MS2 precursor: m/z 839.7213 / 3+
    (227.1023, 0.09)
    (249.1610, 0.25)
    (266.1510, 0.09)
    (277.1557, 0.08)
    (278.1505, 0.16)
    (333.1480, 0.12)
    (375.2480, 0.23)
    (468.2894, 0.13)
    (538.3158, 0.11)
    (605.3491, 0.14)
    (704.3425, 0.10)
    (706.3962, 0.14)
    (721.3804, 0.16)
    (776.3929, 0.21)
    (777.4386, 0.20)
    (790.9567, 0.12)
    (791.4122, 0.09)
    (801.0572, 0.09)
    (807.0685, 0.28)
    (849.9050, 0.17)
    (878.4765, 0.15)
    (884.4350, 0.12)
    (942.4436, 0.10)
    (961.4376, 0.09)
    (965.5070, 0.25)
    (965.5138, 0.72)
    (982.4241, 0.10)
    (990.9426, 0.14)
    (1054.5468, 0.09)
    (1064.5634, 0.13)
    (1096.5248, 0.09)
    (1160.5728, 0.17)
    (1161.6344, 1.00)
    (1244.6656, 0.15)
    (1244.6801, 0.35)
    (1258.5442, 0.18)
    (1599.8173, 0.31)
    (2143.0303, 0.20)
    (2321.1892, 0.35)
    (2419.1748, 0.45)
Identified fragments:
a2: 249.1610
b2: 277.1557
y4: 468.2894
b4: 538.3158
y5: 605.3491
y6: 706.3962
b6-H3PO4: 721.3804
y7: 777.4386
parent-H3PO4³⁺: 807.0685
y15²⁺: 849.9050
y8: 878.4765
y9: 965.5138
y11: 1161.6344
y12-H3PO4: 1244.6656
b10-H3PO4: 1258.5442
y19-H3PO4: 2143.0303
Match: YIK[Label:2H(4)]ENS[Phospho]PC[Carbamidomethyl]VT[Phospho]PVSTATHSLSR[Label:13C(6)] (almost certain, 99%)
Mods: a SILAC label on K3, phosphorylation on S6, carbamidomethylation on C8, phosphorylation on T10 and a heavy SILAC label on R21; Chemical formula: C94[13C]6H161[2H]4N29O40P2S; Precursor error: +0.2 ppm; Intensity explained: 50%; Cleavages seen: 10 of 20; Protein: Retinoblastoma-like protein 2 (RBL2, Q08999); Protein's organism: Homo sapiens; Neutral mass: 2516.142 Da

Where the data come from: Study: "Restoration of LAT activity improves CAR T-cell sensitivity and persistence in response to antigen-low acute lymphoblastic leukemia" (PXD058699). Species: Homo sapiens. The digesting enzyme was trypsin. The spectra were recorded on Q Exactive HF-X. Multiply charged fragments may be listed at their singly charged m/z, since the data were charge-deconvoluted.